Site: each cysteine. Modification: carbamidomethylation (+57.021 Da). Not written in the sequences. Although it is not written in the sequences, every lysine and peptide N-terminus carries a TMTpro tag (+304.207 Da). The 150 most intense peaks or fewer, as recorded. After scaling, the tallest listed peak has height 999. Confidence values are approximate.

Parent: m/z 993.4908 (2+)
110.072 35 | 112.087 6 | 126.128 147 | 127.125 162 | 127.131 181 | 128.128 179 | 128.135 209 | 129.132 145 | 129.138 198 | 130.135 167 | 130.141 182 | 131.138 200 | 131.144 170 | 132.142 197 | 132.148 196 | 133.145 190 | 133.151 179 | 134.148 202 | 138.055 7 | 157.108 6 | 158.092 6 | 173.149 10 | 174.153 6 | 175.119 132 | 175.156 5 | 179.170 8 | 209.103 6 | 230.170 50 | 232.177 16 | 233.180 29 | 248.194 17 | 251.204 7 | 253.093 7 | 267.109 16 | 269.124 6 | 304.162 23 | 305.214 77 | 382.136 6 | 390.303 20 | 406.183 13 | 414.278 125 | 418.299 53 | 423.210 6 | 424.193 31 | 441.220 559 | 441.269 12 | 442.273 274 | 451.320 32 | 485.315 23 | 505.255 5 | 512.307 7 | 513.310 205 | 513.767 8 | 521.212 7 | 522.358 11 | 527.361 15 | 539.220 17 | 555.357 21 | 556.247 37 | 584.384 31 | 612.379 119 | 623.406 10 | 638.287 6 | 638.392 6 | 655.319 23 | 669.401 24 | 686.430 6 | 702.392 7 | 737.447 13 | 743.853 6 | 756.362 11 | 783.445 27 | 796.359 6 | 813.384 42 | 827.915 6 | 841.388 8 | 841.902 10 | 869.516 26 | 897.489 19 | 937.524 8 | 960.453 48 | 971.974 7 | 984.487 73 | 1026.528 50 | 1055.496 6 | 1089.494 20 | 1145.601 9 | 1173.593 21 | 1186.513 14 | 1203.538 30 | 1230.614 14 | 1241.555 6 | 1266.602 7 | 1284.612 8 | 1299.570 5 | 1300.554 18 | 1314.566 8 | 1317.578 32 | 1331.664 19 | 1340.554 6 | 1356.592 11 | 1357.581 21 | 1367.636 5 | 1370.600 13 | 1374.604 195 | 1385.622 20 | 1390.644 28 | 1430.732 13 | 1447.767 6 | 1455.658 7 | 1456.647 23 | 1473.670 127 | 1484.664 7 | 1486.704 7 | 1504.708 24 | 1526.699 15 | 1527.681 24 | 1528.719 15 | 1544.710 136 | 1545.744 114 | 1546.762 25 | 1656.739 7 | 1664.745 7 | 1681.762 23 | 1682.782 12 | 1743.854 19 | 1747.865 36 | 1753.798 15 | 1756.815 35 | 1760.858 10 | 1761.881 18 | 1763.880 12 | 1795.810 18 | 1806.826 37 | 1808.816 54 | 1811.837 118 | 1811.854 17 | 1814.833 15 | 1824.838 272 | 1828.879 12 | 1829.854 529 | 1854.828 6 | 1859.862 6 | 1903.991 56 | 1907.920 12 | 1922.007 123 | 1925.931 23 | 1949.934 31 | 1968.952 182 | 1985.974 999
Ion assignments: 175.119 y(1) | 304.162 y(2) | 441.220 y(3) | 556.247 y(4) | 655.319 y(5) | 756.362 y(6) | 813.384 y(7) | 960.453 y(8) | 1089.494 y(9) | 1203.538 y(10) | 1317.578 y(11) | 1374.604 y(12) | 1473.670 y(13) | 1544.710 y(14) | 442.273 b(1) | 513.310 b(2) | 612.379 b(3) | 669.401 b(4) | 783.445 b(5) | 897.489 b(6) | 1026.528 b(7) | 513.767 b(7) 2+ | 1173.593 b(8) | 1230.614 b(9) | 1331.664 b(10) | 1430.732 b(11) | 1811.854 b(14) | 157.108 y(1)-H2O | 158.092 y(1)-NH3 | 423.210 y(3)-H2O | 424.193 y(3)-NH3 | 539.220 y(4)-NH3 | 638.287 y(5)-NH3 | 796.359 y(7)-NH3 | 1186.513 y(10)-NH3 | 1299.570 y(11)-H2O | 1300.554 y(11)-NH3 | 1356.592 y(12)-H2O | 1357.581 y(12)-NH3 | 1455.658 y(13)-H2O | 1456.647 y(13)-NH3 | 1526.699 y(14)-H2O | 1527.681 y(14)-NH3 | 505.255 b(7)-NH3 2+ | 414.278 a(1) | 485.315 a(2) | 584.384 a(3) | 1145.601 a(8) | 984.487 p-H2O 2+ | 1985.974 p | 253.093 internal-DH | 267.109 internal-HE | 382.136 internal-DHE | 110.072 imm H | 112.087 imm R-NH3 | 305.214 tag ion | 126.128 reporter | 127.125 reporter | 127.131 reporter | 128.128 reporter | 128.135 reporter | 129.132 reporter | 129.138 reporter | 130.135 reporter | 130.141 reporter | 131.138 reporter | 131.144 reporter | 132.142 reporter | 132.148 reporter | 133.145 reporter | 133.151 reporter | 134.148 reporter
Peptide: HAVGNNEFGTVDHER (secure)
Molecular formula: C78[13C]7H129N25[15N]2O28 | Monoisotopic mass: 1984.9676 Da | Explained intensity: 73% | Cleavages seen: 14 of 14 | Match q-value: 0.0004 | From protein: [Pyruvate dehydrogenase [acetyl-transferring]]-phosphatase 1, mitochondrial (PDP1, A0A9F2WHJ4) | Residues: 518-532 | Measured neutral mass: 1984.967 Da

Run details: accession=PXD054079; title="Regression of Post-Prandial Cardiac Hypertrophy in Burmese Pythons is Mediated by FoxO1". Sample species: Python bivittatus. Sample conditions: material: heart ventricle tissue; mixed: pooled feeding timepoints (TMT multiplex). Enzyme used for proteolysis: trypsin. Measured on Q Exactive HF-X. Peaks come from MaxQuant's processed lists, in which most multiply charged fragments are given as 1+.